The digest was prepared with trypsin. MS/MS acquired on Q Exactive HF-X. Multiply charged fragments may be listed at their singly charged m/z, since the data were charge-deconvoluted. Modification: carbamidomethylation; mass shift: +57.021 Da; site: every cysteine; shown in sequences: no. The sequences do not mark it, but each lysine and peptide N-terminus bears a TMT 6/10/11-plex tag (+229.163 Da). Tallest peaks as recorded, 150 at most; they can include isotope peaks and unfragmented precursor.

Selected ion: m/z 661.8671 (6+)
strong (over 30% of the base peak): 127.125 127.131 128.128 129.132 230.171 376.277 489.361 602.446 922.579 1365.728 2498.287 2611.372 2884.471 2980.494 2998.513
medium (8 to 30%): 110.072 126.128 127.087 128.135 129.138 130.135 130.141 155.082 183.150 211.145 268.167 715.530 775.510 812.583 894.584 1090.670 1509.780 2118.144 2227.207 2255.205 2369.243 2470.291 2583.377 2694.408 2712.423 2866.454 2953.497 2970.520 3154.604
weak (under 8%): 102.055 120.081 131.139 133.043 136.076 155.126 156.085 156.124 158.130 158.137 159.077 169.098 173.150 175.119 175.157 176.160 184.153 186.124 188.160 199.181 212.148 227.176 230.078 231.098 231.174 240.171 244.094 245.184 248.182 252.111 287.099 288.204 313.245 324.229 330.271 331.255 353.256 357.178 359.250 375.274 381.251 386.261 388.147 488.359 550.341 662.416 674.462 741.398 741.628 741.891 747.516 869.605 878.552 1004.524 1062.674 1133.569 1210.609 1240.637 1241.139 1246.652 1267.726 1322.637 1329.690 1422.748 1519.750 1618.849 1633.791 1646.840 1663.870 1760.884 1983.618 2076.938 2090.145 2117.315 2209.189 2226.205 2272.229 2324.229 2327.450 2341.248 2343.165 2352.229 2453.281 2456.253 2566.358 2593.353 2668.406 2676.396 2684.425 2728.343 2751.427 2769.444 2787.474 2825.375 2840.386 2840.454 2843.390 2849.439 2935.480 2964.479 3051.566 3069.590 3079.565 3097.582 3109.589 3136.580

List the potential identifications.
SKTFPACDGSHNKHNELTGDNVGPLILK (confidence 99%)

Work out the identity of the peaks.
immonium E at 102.055; immonium H at 110.072; immonium F at 120.081; reporter ion at 126.128; int(GP-CO) at 127.087; reporter ion at 127.125; reporter ion at 127.131; reporter ion at 128.128; reporter ion at 128.135; reporter ion at 129.132; reporter ion at 129.138; reporter ion at 130.135; reporter ion at 130.141; reporter ion at 131.139; immonium C(cam) at 133.043; int(GP) at 155.082; int(GP) isotope at 156.085; int(TG) at 159.077; int(PA) at 169.098; int(PL-CO) at 183.150; int(PL-CO) isotope at 184.153; int(LI-CO) at 199.181; int(PL) at 211.145; int(PL) isotope at 212.148; int(LI) at 227.176; int(DN) at 230.078; tag ion at 230.171; tag ion isotope at 231.174; int(NE) at 244.094; y2++ at 245.184; int(HN) at 252.111; int(GPL) at 268.167; int(GDN) at 287.099; int(PLI) at 324.229; int(NEL) at 357.178; y1-NH3+ at 359.250; y1+ at 376.277; int(GPLI) at 381.251; int(TGDN) at 388.147; y2+ at 489.361; y3+ at 602.446; b2+ at 674.462; y4+ at 715.530; a3+ at 747.516; b3+ at 775.510; y5+ at 812.583; y6+ at 869.605; a4+ at 894.584; b4+ at 922.579; a6+ at 1062.674; b6+ at 1090.670; b16-H2O++ at 1240.637; b16-H2O++ isotope at 1241.139; b8+ at 1365.728; b9+ at 1422.748; b10+ at 1509.780; a11+ at 1618.849; b11+ at 1646.840; b12+ at 1760.884; a13+ at 2090.145; b13+ at 2118.144; a14+ at 2227.207; b14+ at 2255.205; a15+ at 2341.248; b15-NH3+ at 2352.229; b15+ at 2369.243; a16+ at 2470.291; b16+ at 2498.287; a17+ at 2583.377; b17-H2O+ at 2593.353; b17+ at 2611.372; a18+ at 2684.425; b18-H2O+ at 2694.408; b18+ at 2712.423; b19-H2O+ at 2751.427; b19+ at 2769.444; b20-H2O+ at 2866.454; b20+ at 2884.471; a21+ at 2970.520; b21-H2O+ at 2980.494; b21+ at 2998.513; a22+ at 3069.590; b22-H2O+ at 3079.565; b22+ at 3097.582; b23-H2O+ at 3136.580; b23+ at 3154.604

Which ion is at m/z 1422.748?
Assignment for m/z 1422.748: b9+, i.e. the first 9 residues (SKTFPACDG), charge 1+.

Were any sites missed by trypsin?
Cleavage was missed after K2 and K13, for a total of 2.

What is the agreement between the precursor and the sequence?
Calc. m/z 661.8674, error -0.4 ppm.

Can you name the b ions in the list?
b2, b3, b4, b6, b8, b9, b10, b11, b12, b13, b14, b15, b16, b17, b18, b19, b20, b21, b22 and b23.